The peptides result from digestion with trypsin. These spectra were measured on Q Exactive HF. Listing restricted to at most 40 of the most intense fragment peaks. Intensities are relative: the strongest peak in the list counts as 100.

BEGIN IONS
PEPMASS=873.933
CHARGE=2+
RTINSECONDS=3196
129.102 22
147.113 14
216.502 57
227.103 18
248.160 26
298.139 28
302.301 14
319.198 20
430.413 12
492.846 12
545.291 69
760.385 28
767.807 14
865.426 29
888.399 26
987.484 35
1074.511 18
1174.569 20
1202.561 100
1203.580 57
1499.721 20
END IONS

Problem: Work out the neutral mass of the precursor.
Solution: 1745.851 Da, obtained as 2 × (m/z − 1.00728).

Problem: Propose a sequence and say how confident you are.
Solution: RSVQWC[Carbamidomethyl]AVSQPEATK
Confidence: very strong

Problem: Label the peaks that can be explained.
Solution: {"y1-18": 129.102, "y1": 147.113, "internal PE": 227.103, "y2": 248.160, "internal PEA": 298.139, "y3": 319.198, "y5": 545.291, "y7": 760.385, "precursor-17^2": 865.426, "b7": 888.399, "b8": 987.484, "b9": 1074.511, "b10": 1202.561, "b13": 1499.721}

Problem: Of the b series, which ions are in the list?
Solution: b7, b8, b9, b10 and b13.

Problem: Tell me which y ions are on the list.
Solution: y1, y2, y3, y5 and y7.

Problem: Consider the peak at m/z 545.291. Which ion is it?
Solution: The peak at m/z 545.291 is the ion y5, which here means the last 5 residues (PEATK), charge 1+.

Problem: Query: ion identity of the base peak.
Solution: Peak at m/z 1202.561, assigned b10: the first 10 residues (RSVQWCAVSQ), charge 1+.